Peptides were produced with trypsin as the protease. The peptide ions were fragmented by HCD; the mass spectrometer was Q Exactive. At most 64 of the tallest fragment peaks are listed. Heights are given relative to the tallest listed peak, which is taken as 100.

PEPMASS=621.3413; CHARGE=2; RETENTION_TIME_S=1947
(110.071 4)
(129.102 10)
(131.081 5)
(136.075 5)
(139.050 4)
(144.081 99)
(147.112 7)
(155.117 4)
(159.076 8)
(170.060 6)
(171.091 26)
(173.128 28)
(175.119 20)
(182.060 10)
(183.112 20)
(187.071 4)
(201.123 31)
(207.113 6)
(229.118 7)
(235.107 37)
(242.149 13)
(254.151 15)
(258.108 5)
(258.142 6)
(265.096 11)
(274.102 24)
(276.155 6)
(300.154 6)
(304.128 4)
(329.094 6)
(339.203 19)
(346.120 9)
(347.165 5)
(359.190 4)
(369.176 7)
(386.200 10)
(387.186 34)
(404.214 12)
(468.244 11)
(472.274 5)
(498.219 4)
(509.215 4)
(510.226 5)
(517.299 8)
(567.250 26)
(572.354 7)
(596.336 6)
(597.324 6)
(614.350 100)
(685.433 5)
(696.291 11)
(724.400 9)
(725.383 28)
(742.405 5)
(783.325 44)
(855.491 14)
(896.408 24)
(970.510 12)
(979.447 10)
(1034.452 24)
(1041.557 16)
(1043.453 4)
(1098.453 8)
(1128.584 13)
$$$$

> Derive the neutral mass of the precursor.
1240.668 Da; that is (m/z − 1.00728) times 2.

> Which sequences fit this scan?
LSADLQPLQEK
Certainty: 99%
Could also be: -

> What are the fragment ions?
614.350,y5
387.186,b4
201.123,b2
173.128,a2
725.383,b7
274.102,internal-SAD
183.112,b2-H2O
339.203,internal-LQP
1041.557,y9
254.151,b3-H2O
855.491,y7
1128.584,y10
242.149,internal-LQ
970.510,y8
404.214,y3
468.244,internal-PLQE
129.102,y1-H2O
386.200,y3-H2O
724.400,y6-H2O
159.076,internal-SA
517.299,y4
229.118,internal-DL
147.112,y1
369.176,b4-H2O
596.336,y5-H2O
276.155,y2
258.142,y2-H2O
300.154,internal-ADL
597.324,y5-NH3
742.405,y6
258.108,internal-QE
131.081,internal-SA-CO
187.071,internal-AD
359.190,a4